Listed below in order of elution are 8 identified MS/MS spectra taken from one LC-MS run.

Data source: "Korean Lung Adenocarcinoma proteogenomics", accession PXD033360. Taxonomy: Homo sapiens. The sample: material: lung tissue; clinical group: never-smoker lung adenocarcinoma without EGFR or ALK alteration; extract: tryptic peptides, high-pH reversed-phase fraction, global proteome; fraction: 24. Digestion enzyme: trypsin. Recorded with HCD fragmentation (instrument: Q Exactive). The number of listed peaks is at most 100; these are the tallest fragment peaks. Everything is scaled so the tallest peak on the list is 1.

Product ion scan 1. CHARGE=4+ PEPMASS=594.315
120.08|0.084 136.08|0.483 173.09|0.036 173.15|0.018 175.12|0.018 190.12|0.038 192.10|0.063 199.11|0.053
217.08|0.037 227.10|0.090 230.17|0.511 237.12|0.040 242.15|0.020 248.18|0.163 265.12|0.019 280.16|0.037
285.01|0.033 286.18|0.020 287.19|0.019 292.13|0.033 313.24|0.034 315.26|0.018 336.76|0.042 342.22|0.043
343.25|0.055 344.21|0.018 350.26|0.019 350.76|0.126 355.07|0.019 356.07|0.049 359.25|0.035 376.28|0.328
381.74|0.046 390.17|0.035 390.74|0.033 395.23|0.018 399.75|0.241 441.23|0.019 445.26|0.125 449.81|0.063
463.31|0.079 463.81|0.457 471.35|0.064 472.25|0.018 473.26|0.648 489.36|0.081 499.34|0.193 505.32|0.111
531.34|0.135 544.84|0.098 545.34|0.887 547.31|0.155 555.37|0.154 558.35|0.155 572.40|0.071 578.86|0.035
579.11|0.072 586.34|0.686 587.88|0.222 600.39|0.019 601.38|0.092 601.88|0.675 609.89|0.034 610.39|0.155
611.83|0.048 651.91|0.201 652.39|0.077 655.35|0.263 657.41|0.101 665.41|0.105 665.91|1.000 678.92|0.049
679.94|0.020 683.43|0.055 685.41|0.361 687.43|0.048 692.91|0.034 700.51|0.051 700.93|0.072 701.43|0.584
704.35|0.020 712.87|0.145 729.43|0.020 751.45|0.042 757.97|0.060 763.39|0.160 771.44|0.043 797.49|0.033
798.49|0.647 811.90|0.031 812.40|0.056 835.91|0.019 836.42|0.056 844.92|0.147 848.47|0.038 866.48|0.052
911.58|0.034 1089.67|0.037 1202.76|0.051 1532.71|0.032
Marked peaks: imm F 120.08 | imm Y 136.08 | cleaved tag 230.17 | b1 287.19 | b2 344.21 | y1-NH3 359.25 | y1 376.28 | a3 445.26 | b3 473.26 | y2 505.32 | y7^2 547.31 | a4 558.35 | b4 586.34 | y8^2 611.83 | y3 652.39 | y9^2 655.35 | a5 657.41 | b5 685.41 | y10-NH3^2 704.35 | y10^2 712.87 | y4 751.45 | y11^2 763.39 | b13^2 811.90 | b13^2+i 812.40 | y12-H2O^2 835.91 | y12-H2O^2+i 836.42 | y12^2 844.92 | b6 848.47 | y5 866.48
Interpretation: [+229.1629]-GGELVYTDSEARDVFEK[+229.1629] as its M+1 isotope (very high, 99%)
Order not shown by the fragments: A11-R12

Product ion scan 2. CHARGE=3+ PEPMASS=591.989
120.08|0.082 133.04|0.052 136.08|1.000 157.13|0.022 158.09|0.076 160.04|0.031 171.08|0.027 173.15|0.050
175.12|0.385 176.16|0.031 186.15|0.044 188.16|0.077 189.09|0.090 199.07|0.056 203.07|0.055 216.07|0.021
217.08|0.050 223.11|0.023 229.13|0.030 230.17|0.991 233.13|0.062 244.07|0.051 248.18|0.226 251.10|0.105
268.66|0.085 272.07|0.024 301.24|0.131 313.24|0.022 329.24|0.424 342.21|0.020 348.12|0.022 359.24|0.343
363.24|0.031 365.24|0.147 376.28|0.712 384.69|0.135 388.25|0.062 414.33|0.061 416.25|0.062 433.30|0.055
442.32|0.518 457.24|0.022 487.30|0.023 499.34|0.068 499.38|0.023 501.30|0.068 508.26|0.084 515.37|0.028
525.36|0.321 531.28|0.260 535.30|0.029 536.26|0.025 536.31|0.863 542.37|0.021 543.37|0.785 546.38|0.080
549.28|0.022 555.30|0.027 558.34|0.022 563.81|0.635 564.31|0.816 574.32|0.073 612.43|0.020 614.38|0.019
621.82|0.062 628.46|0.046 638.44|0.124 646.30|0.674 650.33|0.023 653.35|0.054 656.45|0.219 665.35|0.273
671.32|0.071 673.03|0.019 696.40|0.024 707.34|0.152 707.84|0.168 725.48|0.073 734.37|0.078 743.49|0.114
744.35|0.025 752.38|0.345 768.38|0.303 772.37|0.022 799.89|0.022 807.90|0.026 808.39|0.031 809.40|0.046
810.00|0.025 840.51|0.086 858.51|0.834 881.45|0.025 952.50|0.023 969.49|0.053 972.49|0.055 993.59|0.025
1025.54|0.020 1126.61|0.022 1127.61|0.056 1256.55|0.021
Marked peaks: imm C(cam) 133.04 | imm Y 136.08 | internal SE-CO 189.09 | internal SE-H2O 199.07 | internal SD 203.07 | internal SE 217.08 | internal YS-CO 223.11 | cleaved tag 230.17 | internal YS 251.10 | y2^2 268.66 | a1 301.24 | b1 329.24 | y1 376.28 | a2 414.33 | b2 442.32 | a3 515.37 | b3-H2O 525.36 | y2 536.31 | b3 543.37 | a4 628.46 | b4-H2O 638.44 | b4 656.45 | y3 665.35 | b5-H2O 725.48 | y4-H2O 734.37 | b5 743.49 | y4 752.38 | b6-H2O 840.51 | b6 858.51
Interpretation: [+229.1629]-VITISDYSEC[+57.0215]K[+229.1629] as its M+1 isotope (very high, 99%)
Order not shown by the fragments: none

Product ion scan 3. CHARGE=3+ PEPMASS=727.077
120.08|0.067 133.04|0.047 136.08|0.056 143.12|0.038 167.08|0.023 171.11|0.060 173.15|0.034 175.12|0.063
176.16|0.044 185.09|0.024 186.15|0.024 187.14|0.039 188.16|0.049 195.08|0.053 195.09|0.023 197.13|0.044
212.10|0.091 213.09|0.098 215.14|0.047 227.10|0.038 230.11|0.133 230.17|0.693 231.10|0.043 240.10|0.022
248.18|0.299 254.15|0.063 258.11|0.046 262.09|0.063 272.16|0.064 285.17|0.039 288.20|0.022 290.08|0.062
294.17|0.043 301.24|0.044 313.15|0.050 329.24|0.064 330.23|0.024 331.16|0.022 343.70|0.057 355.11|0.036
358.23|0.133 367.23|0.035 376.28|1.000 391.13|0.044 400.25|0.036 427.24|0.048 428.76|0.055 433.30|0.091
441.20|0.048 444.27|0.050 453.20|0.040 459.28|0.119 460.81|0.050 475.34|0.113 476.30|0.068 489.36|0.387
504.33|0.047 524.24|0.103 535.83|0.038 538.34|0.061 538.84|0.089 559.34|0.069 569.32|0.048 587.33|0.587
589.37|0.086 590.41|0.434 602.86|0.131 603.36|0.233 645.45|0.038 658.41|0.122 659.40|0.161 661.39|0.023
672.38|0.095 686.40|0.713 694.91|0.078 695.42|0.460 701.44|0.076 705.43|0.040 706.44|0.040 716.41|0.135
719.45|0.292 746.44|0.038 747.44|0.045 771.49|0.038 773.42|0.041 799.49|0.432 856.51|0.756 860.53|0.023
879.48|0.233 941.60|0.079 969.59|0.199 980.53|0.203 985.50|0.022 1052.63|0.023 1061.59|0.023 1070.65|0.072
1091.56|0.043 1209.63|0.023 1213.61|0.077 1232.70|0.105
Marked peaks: imm C(cam) 133.04 | internal LG-CO 143.12 | internal LG 171.11 | internal LT-CO 187.14 | internal LT-H2O 197.13 | internal TQ-H2O 212.10 | internal ET-H2O 213.09 | internal LT 215.14 | internal TQ 230.11 | cleaved tag 230.17 | internal ET 231.10 | internal GLT-H2O 254.15 | internal TC[+57.0215] 262.09 | internal GLT 272.16 | internal C[+57.0215]E 290.08 | internal TQT-H2O 313.15 | a1 330.23 | internal TQT 331.16 | b1 358.23 | y1 376.28 | internal TC[+57.0215]E 391.13 | b2 459.28 | y2 489.36 | a3 559.34 | b3-H2O 569.32 | b3 587.33 | y3 590.41 | a4 658.41 | b4 686.40 | y4-H2O 701.44 | y4 719.45 | a5 771.49 | b5 799.49 | b6 856.51 | y5 879.48 | a7 941.60 | b7 969.59 | y6 980.53 | b8-H2O 1052.63 | b8 1070.65 | y7-NH3 1091.56 | y8 1209.63
Interpretation: [+229.1629]-QTQVLGLTQTC[+57.0215]ETLK[+229.1629] as its M+1 isotope (very high, 99%)
Order not shown by the fragments: none

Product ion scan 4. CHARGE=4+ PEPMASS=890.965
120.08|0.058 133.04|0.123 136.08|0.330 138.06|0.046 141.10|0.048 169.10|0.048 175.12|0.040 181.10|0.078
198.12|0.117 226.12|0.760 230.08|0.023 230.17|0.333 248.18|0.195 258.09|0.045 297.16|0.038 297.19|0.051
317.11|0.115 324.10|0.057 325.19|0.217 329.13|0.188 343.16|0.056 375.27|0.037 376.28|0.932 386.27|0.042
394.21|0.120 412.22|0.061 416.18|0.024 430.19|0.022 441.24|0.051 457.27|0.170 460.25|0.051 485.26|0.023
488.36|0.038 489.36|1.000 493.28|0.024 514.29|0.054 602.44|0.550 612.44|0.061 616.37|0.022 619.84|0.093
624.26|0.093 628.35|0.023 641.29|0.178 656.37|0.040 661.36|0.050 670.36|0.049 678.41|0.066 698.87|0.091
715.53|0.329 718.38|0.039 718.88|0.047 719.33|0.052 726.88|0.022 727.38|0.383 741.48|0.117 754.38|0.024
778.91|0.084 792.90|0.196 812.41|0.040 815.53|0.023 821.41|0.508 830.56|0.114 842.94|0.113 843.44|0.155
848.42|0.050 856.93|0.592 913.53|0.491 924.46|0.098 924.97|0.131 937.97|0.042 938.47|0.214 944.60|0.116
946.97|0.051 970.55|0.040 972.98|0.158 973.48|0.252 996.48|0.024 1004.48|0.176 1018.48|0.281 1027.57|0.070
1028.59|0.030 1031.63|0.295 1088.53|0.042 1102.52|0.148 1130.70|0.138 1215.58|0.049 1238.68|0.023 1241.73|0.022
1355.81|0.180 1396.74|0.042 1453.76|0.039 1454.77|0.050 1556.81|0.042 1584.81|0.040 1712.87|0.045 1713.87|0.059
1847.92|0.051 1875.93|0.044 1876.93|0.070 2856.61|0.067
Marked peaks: imm C(cam) 133.04 | imm Y 136.08 | internal PA-CO 141.10 | internal PA 169.10 | internal PQ-CO 198.12 | internal PQ 226.12 | internal ND 230.08 | cleaved tag 230.17 | internal C[+57.0215]P 258.09 | internal APQ 297.16 | internal SND 317.11 | internal YC[+57.0215] 324.10 | internal PQV 325.19 | internal C[+57.0215]PA 329.13 | internal NDL 343.16 | y1 376.28 | b1 386.27 | internal PAPQ 394.21 | internal PQVS 412.22 | internal VSND 416.18 | internal SNDL 430.19 | b6^2 457.27 | y2 489.36 | internal PAPQV 493.28 | b8^2 514.29 | y3 602.44 | b3 612.44 | b10^2 619.84 | internal PQVSND 641.29 | b11-H2O^2 661.36 | b11^2 670.36 | y10^2 678.41 | b12^2 698.87 | y4 715.53 | b13-H2O^2 718.38 | b13-NH3^2 718.88 | b13^2 727.38 | b4 741.48 | b14^2 792.90 | b15-H2O^2 812.41 | b15^2 821.41 | y5 830.56 | b16-NH3^2 848.42 | b16^2 856.93 | b6 913.53 | b17^2 938.47 | y6 944.60 | b7 970.55 | b18^2 1018.48 | b8 1027.57 | y7 1031.63 | b20^2 1102.52 | y8 1130.70 | b10 1238.68 | y9-NH3 1241.73 | y10 1355.81 | b12 1396.74 | b13 1453.76 | b13+i 1454.77 | a14 1556.81 | b14 1584.81 | b16 1712.87 | b16+i 1713.87 | a17 1847.92 | b17 1875.93 | b17+i 1876.93
Interpretation: [+229.1629]-RLLEGDGGPNTGGMGAYC[+57.0215]PAPQVSNDLLLK[+229.1629] as its M+2 isotope (very high, 99%)
Order not shown by the fragments: G5-D6, P9-N10, P19-A20, P21-Q22

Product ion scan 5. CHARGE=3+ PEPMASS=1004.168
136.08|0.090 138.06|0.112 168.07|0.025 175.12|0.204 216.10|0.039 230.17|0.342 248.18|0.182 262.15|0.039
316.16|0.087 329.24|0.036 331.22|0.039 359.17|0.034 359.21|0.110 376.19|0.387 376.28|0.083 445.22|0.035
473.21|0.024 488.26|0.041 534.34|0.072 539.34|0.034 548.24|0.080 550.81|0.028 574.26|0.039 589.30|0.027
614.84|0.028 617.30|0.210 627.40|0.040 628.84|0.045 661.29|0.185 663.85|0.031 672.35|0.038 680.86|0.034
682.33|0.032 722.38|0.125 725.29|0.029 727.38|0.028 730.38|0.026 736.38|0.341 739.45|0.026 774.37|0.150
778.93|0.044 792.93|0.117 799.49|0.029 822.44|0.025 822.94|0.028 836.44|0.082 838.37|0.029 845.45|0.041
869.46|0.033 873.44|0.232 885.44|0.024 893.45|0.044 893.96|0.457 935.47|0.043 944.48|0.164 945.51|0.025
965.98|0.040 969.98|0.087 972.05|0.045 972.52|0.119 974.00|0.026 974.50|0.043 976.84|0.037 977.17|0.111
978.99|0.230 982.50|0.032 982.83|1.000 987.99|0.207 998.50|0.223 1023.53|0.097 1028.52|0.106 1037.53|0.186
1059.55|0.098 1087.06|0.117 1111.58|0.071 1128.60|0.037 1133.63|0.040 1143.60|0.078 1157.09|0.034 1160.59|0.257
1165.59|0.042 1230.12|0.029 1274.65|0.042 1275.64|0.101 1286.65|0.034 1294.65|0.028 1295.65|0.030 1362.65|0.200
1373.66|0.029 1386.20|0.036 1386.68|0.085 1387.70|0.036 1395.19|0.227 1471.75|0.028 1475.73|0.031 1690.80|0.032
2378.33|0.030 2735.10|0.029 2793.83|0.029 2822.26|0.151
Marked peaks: y1 175.12 | internal QS 216.10 | cleaved tag 230.17 | y2 262.15 | a1 331.22 | y3-NH3 359.17 | b1 359.21 | y3 376.19 | y4-H2O 473.21 | b2 488.26 | y5-CH4SO 574.26 | a3 589.30 | b3 617.30 | b8^2 628.84 | y6-CH4SO 661.29 | b9-NH3^2 663.85 | b9^2 672.35 | y6 725.29 | b10-H2O^2 727.38 | b4 730.38 | b10^2 736.38 | y7-CH4SO 774.37 | b11^2 792.93 | b12^2 836.44 | y7 838.37 | b5-NH3 869.46 | y8-CH4SO 873.44 | b13-NH3^2 885.44 | b13^2 893.96 | b14-H2O^2 935.47 | b14^2 944.48 | y9-CH4SO 972.52 | b15-H2O^2 978.99 | prec-CH4SO^3 982.83 | b15^2 987.99 | y18^2 998.50 | b16-H2O^2 1028.52 | b16^2 1037.53 | y10-CH4SO 1059.55 | b17^2 1087.06 | b7-NH3 1111.58 | b7 1128.60 | b18^2 1143.60 | y11-CH4SO 1160.59 | y13-CH4SO 1362.65 | b10 1471.75 | y14-CH4SO 1475.73
Interpretation: [+229.1629]-EEEIRELQSQISDTSVVLSM[+15.9949]DNSR (very high, 99%)
Order not shown by the fragments: R5-E6, S19-D21

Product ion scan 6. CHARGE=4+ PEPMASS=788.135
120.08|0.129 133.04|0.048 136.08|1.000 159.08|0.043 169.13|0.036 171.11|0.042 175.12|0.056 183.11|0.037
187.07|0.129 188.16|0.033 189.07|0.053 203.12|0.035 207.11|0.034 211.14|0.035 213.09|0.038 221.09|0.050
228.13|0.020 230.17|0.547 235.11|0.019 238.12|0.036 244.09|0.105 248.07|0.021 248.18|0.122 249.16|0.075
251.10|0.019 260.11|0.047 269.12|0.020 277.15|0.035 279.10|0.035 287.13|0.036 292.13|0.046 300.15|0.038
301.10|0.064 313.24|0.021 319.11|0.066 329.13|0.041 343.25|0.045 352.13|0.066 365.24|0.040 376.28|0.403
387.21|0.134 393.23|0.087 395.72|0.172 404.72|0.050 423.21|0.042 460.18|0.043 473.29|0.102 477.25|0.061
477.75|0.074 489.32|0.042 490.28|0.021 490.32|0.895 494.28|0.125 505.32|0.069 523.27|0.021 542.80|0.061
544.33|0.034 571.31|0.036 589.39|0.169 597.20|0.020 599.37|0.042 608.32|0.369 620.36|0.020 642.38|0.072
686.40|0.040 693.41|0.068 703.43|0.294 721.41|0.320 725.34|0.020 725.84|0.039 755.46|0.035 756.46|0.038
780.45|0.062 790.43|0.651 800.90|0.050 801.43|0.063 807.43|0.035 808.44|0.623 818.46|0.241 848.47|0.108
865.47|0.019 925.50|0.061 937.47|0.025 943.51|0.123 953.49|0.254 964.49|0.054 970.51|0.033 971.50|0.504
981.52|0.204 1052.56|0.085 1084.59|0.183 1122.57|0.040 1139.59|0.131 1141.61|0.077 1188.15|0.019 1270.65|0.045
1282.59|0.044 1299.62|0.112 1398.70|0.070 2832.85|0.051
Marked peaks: imm C(cam) 133.04 | imm Y 136.08 | internal SA 159.08 | internal IG 171.11 | internal GE 187.07 | internal GM 189.07 | internal AY-CO 207.11 | internal YG 221.09 | internal NL 228.13 | cleaved tag 230.17 | internal AY 235.11 | internal GEG 244.09 | internal C[+57.0215]S 248.07 | internal YI-CO 249.16 | internal SY 251.10 | internal VC[+57.0215] 260.11 | internal YI 277.15 | internal YD 279.10 | internal GAY 292.13 | internal IGE 300.15 | internal C[+57.0215]SA-H2O 301.10 | internal C[+57.0215]SA 319.11 | internal YGM 352.13 | a1 365.24 | y1 376.28 | b1 393.23 | y2-NH3 473.29 | y2 490.32 | b2 494.28 | y3 589.39 | b3 608.32 | y4-NH3 686.40 | a4 693.41 | y4 703.43 | b4 721.41 | a5 780.45 | b5-H2O 790.43 | y5-NH3 801.43 | b5 808.44 | y5 818.46 | a6 943.51 | b6-H2O 953.49 | y6-NH3 964.49 | b6 971.50 | y6 981.52 | y7 1052.56 | b7 1084.59 | y8-NH3 1122.57 | y8 1139.59 | b8 1141.61 | b9 1270.65 | y9-NH3 1282.59 | y9 1299.62
Interpretation: [+229.1629]-YTNLSYIGEGAYGMVC[+57.0215]SAYDNVNK[+229.1629] as its M+2 isotope (very high, 99%)
Order not shown by the fragments: G10-V15

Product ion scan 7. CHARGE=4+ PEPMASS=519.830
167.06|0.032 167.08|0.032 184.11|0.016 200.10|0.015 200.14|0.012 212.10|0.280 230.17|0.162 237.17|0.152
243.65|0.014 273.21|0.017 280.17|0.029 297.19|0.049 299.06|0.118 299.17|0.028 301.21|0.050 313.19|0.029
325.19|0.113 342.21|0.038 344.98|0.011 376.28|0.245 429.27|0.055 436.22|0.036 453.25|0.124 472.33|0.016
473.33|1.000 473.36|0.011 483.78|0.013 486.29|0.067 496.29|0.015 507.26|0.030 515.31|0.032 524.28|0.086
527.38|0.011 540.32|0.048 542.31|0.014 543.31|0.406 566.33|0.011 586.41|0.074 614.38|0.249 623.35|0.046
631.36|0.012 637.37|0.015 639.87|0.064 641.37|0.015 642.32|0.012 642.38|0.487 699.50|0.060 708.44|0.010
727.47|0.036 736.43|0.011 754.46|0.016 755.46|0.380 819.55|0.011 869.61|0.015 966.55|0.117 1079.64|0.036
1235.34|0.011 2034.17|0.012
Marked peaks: internal PN-CO 184.11 | internal QA 200.10 | internal PN 212.10 | cleaved tag 230.17 | y2^2 237.17 | a1 273.21 | internal QAV 299.17 | b1 301.21 | internal IQA 313.19 | internal LPN 325.19 | y1 376.28 | b2 429.27 | internal PNIQ 453.25 | y2 473.33 | b3 486.29 | a4 515.31 | internal PNIQA 524.28 | b4 543.31 | y3 586.41 | a5 614.38 | internal PNIQAV 623.35 | b5 642.38 | y4 699.50 | a6 727.47 | b6 755.46 | y6 869.61 | b8 966.55 | b9 1079.64
Interpretation: [+229.1629]-AQGGVLPNIQAVLLPK[+229.1629] (very high, 99%)
Order not shown by the fragments: P7-N8, A11-V12

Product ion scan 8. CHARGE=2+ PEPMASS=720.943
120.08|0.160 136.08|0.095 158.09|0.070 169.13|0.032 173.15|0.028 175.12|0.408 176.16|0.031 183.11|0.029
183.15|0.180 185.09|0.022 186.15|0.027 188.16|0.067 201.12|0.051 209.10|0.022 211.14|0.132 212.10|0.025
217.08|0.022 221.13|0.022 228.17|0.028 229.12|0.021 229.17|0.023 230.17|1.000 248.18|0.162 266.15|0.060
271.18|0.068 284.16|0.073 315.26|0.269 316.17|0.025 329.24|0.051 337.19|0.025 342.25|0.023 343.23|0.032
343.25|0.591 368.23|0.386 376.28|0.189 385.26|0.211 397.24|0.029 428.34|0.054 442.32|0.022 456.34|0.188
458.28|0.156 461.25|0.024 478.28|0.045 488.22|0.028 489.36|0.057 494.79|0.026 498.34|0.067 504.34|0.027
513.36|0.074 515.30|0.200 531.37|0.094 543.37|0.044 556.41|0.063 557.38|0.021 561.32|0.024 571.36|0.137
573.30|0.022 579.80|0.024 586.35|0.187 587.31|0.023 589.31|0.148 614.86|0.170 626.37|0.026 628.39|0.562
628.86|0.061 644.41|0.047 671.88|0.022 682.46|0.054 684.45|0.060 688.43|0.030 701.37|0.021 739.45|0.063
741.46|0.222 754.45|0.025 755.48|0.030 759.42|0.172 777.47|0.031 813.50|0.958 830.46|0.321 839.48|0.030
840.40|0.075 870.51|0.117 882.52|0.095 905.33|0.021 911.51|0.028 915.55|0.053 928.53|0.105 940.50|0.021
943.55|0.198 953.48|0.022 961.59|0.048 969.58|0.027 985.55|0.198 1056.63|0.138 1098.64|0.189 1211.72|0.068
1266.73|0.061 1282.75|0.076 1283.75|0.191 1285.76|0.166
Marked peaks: y1-NH3 158.09 | y1 175.12 | internal LP-CO 183.15 | internal LP 211.14 | cleaved tag 230.17 | y2-NH3 271.18 | a1 315.26 | internal MAL 316.17 | b1 343.25 | y3-NH3 368.23 | y3 385.26 | a2 428.34 | b2 456.34 | y4 498.34 | b3 513.36 | b4 628.39 | y6 682.46 | b5 759.42 | y7 813.50 | b6 830.46 | y8-NH3 911.51 | a7 915.55 | y8 928.53 | b7 943.55 | y9 985.55 | b8 1056.63 | y10 1098.64
Interpretation: [+229.1629]-LIGN[+0.9840]MALLPIR (very high, 99%)
Order not shown by the fragments: P9-I10